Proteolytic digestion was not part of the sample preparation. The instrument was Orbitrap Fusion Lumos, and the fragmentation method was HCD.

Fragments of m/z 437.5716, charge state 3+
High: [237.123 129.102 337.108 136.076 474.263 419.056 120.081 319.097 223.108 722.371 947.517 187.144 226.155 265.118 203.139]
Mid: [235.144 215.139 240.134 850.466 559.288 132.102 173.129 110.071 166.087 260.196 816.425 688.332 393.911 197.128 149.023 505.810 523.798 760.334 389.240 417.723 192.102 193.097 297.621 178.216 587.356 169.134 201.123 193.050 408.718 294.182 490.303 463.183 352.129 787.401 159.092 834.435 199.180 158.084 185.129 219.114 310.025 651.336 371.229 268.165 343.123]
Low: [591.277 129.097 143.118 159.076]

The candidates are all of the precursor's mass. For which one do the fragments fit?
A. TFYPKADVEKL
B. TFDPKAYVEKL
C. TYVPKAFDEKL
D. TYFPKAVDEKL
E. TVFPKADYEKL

Candidate C. Compare the matched b and y ions: 3 for A, 3 for B, 10 for C, 5 for D and 4 for E.

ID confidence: firm, 99%
Annotated peaks:
120.081  immonium F
132.102  y1
136.076  immonium Y
237.123  a2
260.196  y2
265.118  b2
371.229  y3-18
389.240  y3
463.183  AFDE internal
474.263  y8^2
523.798  y9^2
559.288  PKAFD internal
651.336  y5
688.332  PKAFDE internal
722.371  y6
850.466  y7
947.517  y8